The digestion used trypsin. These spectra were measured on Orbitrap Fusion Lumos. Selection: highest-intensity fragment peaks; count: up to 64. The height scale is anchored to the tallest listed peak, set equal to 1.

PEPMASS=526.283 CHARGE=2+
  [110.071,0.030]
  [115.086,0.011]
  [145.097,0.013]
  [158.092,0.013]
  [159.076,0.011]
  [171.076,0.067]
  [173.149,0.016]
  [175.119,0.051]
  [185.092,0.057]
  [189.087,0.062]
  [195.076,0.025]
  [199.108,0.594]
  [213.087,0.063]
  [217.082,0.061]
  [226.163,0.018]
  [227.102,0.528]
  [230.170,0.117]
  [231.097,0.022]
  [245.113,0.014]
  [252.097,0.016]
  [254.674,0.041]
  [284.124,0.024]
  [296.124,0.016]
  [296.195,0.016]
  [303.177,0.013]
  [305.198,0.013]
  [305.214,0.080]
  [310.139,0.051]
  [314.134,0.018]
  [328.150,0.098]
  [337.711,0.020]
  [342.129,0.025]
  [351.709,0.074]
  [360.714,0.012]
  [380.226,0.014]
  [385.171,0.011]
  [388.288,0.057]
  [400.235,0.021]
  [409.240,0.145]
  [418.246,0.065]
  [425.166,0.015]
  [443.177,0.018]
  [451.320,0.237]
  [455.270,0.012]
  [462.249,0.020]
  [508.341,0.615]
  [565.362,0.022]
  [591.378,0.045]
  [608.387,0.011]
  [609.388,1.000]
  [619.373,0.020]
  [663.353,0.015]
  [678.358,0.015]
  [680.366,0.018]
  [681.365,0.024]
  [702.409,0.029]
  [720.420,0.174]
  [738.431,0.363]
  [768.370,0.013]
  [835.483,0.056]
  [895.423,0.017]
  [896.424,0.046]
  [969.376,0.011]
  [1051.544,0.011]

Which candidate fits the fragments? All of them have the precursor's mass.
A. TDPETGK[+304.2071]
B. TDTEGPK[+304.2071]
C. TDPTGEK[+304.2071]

Pick A, TDPETGK[+304.2071].

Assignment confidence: 98%
Matched peaks:
609.39  y3
508.34  y2
199.11  internal PE-CO
227.10  internal PE
738.43  y4
451.32  y1
720.42  y4-H2O
409.24  y5-H2O 2+
328.15  internal PET
305.21  whole tag
418.25  y5 2+
213.09  internal DP
189.09  a2
217.08  b2
185.09  internal DP-CO
835.48  y5
310.14  internal PET-H2O
591.38  y3-H2O
342.13  internal DPE
231.10  internal ET
443.18  b4
314.13  b3
296.12  b3-H2O
425.17  b4-H2O
360.71  y4-H2O 2+
385.17  internal PETG
159.08  internal TG